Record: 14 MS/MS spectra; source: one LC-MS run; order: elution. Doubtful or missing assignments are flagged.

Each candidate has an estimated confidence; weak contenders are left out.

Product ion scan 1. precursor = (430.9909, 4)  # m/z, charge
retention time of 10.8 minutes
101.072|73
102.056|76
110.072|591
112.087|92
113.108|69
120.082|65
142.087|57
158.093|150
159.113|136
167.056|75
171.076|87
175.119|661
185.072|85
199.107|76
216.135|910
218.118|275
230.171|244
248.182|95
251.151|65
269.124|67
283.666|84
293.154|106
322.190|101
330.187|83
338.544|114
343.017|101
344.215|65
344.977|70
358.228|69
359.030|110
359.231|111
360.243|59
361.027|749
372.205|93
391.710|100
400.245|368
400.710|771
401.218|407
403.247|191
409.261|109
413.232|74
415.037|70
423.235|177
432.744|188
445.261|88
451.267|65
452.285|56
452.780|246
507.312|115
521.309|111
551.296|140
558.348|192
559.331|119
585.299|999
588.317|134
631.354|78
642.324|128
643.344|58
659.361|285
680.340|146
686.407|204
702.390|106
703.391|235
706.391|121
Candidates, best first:
1. (tmt)-K(tmt)TESHEQTFR	95%
Mass error: +2.0 ppm
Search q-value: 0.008
Peak annotations: 101.072 = Imm-Q, 102.056 = Imm-E, 110.072 = Imm-H, 112.087 = Imm-R-NH3, 120.082 = Imm-F, 158.093 = y1-NH3, 175.119 = y1, 230.171 = intact tag, 322.190 = y2, 409.261 = b3 2+, 423.235 = y3, 452.780 = b4 2+, 521.309 = b5 2+, 551.296 = y4, 680.340 = y5

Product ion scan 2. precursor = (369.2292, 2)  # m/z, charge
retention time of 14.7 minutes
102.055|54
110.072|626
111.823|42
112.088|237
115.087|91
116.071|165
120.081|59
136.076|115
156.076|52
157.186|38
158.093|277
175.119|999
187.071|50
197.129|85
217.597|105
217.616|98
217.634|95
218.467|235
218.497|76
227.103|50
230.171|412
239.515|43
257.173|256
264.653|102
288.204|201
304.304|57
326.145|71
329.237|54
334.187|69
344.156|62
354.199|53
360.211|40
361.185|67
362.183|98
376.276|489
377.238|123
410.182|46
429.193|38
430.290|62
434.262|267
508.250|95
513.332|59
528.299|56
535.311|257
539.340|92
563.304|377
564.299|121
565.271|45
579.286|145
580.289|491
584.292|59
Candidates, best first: no reliable match

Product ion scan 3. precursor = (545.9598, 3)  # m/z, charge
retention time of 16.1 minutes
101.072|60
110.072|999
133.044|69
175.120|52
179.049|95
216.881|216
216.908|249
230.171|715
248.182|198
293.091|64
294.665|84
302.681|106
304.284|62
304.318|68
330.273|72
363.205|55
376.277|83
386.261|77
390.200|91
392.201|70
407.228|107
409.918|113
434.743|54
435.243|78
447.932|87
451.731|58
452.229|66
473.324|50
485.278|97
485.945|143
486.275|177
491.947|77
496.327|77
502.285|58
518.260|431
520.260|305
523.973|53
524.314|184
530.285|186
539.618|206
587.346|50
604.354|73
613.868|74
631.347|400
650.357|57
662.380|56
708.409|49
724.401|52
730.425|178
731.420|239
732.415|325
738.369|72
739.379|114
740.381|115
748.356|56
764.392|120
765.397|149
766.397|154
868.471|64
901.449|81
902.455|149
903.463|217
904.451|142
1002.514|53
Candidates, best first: unidentified

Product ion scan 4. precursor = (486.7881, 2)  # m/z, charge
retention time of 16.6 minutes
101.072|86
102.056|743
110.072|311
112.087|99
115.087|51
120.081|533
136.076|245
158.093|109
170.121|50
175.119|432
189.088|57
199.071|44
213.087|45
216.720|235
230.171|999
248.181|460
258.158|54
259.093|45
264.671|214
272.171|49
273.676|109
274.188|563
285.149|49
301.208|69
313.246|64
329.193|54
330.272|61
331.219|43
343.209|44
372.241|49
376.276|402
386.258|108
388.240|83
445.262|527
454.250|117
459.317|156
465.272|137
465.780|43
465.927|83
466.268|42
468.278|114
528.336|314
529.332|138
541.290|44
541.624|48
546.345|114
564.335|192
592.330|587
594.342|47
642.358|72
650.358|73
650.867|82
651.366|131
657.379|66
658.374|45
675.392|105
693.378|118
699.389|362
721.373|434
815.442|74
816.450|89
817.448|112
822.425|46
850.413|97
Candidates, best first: none found

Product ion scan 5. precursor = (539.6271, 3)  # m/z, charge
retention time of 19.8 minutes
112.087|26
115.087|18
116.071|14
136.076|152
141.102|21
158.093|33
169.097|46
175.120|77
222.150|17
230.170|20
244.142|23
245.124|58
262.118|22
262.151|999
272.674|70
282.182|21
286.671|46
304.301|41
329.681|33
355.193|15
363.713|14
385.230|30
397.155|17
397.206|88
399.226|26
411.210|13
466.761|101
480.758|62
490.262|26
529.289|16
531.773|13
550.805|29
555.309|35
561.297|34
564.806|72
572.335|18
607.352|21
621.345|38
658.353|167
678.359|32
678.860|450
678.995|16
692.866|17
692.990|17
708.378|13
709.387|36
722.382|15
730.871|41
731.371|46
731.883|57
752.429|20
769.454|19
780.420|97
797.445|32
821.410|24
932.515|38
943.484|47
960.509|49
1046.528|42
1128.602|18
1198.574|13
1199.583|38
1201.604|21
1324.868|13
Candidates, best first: no reliable match
Seems to contain ions of: (tmt)-GREPGAYPALDSR (3+), giving 175.120 = y1, 262.151 = y2, 490.262 = y4, 561.297 = y5, 572.335 = b3, 658.353 = y6, 797.445 = b6, 821.410 = y7, 960.509 = b7, 1046.528 = y10, 1128.602 = b9

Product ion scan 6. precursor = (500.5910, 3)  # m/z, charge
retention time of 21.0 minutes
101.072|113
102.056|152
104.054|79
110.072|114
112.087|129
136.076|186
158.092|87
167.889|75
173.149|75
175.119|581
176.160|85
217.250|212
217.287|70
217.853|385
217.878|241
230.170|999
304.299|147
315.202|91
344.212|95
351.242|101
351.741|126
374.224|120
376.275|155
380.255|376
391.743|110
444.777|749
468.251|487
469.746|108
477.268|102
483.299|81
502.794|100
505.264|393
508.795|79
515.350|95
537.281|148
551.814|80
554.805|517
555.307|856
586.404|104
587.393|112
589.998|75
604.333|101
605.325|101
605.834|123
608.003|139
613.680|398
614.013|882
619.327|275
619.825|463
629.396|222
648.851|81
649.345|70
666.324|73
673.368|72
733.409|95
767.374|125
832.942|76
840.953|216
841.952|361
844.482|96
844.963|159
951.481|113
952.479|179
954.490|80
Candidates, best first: none found

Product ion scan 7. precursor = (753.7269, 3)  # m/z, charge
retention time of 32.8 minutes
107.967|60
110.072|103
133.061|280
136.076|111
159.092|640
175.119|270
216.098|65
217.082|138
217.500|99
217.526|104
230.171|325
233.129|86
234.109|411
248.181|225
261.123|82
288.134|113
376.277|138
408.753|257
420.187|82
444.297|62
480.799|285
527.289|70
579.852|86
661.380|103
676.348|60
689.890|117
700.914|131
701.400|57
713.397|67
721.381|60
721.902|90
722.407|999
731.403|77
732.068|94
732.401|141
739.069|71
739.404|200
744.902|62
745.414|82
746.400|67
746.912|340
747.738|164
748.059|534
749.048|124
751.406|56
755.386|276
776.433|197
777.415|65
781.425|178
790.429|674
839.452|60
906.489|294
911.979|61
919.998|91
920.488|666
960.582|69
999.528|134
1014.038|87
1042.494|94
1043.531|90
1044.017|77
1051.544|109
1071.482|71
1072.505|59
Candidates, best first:
1. (tmt)-SQASK(tmt)PTYGNSPYWTN	85%
Mass error: +9.5 ppm
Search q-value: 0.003
Peak annotations: 133.061 = y1, 136.076 = Imm-Y, 159.092 = Imm-W, 216.098 = y2-H2O, 217.082 = y2-NH3, 230.171 = intact tag, 233.129 = internal-PY-CO, 234.109 = y2, 261.123 = internal-PY, 288.134 = internal-WT, 420.187 = y3, 480.799 = b5 2+, 579.852 = b7 2+, 661.380 = b8 2+, 689.890 = b9 2+, 746.912 = b10 2+, 781.425 = b11-H2O 2+, 790.429 = b11 2+, 911.979 = b13-NH3 2+, 920.488 = b13 2+, 960.582 = b5

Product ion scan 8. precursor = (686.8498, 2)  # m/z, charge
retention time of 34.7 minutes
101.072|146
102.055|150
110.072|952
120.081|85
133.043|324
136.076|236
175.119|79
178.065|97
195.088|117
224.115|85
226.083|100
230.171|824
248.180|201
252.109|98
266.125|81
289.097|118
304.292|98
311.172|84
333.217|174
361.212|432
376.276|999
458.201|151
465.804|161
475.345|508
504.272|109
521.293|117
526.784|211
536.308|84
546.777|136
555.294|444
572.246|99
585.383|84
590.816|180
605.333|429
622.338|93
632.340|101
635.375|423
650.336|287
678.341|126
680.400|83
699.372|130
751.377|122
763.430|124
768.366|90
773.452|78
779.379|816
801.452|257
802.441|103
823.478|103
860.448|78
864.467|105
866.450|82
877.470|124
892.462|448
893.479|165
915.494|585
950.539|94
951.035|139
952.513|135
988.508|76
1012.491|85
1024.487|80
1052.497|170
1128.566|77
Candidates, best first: unknown
Seems to contain ions of: (tmt)-GSFEELC(cam)QNQC(cam)VK(tmt) (3+), giving 376.276 = y1, 475.345 = y2, 521.293 = b3, 635.375 = y3, 650.336 = b4, 763.430 = y4, 779.379 = b5, 892.462 = b6, 1052.497 = b7

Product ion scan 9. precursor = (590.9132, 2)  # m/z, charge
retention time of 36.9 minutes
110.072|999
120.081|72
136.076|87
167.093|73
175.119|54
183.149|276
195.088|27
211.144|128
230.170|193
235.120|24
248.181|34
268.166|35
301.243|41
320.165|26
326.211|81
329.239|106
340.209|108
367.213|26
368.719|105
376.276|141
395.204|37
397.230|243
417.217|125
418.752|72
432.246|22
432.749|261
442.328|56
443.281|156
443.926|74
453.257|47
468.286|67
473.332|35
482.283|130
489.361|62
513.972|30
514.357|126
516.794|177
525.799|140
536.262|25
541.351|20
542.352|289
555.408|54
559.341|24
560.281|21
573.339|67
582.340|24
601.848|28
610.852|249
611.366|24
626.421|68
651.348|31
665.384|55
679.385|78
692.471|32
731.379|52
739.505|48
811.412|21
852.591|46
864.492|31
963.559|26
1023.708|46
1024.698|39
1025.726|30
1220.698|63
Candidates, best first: none found

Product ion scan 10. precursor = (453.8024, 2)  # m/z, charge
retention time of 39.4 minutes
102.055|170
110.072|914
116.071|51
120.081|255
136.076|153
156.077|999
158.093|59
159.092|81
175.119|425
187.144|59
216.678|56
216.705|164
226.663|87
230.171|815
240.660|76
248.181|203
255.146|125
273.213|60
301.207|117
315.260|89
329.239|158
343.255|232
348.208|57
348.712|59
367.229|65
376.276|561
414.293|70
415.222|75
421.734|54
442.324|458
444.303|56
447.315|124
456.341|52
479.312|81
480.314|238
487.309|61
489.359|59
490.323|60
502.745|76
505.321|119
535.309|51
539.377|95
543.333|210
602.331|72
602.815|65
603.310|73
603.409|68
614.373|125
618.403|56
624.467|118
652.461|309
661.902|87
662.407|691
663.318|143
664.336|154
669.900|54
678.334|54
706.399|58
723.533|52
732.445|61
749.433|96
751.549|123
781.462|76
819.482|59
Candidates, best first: not identified

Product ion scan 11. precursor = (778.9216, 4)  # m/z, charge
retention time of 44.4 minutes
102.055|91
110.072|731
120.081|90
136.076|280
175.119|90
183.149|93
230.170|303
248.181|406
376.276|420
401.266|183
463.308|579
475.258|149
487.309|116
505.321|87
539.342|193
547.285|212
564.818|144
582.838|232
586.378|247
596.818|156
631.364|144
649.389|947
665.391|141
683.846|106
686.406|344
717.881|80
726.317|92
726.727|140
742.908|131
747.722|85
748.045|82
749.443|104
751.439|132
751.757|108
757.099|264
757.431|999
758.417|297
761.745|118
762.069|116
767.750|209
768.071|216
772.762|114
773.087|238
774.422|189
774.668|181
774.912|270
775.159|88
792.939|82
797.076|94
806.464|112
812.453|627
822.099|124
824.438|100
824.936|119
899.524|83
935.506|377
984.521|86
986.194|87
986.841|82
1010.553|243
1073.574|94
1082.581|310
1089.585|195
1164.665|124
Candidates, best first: no peptide assigned

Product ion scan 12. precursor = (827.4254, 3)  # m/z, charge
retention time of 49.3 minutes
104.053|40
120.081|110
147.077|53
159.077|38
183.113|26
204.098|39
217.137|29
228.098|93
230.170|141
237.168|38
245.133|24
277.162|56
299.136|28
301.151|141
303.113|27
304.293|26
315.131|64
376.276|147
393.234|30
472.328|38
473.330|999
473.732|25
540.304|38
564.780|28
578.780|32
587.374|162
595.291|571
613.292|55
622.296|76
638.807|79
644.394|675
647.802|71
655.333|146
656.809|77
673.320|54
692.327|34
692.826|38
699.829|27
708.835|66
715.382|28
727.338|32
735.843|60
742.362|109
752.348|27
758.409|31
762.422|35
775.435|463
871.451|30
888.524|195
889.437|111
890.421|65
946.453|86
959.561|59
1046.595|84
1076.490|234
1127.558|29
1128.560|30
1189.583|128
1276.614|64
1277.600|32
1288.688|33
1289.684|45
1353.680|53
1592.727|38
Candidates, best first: unknown

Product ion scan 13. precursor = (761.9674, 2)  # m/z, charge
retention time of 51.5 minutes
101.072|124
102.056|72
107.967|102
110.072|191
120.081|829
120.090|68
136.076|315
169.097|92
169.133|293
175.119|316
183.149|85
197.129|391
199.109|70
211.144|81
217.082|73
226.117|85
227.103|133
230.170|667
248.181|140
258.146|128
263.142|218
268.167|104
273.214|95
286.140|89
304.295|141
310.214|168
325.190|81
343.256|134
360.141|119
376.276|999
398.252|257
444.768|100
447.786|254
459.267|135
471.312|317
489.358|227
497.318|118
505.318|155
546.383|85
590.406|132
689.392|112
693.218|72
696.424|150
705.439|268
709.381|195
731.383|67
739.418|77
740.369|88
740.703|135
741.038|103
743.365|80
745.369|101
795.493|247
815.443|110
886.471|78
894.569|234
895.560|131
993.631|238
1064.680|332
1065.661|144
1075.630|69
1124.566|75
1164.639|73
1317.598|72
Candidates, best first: no confident match

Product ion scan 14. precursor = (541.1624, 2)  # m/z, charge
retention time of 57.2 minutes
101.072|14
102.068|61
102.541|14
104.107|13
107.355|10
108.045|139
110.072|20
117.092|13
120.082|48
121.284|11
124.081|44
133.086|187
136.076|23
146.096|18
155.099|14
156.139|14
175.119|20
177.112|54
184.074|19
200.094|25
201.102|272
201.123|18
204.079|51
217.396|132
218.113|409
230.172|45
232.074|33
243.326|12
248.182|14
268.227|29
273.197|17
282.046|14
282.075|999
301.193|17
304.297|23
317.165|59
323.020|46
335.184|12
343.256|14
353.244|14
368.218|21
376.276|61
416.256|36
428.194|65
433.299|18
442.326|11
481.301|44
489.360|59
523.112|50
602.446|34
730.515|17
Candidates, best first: no peptide assigned

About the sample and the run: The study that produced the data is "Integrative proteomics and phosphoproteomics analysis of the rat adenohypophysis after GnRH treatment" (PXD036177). Sample origin: Rattus norvegicus. Conditions of this sample: material: adenohypophysis; multiplexed conditions: negative control and GnRH (gonadorelin) treated. Cleavage enzyme: trypsin. Instrument used: Q Exactive HF. Fragmentation used: HCD.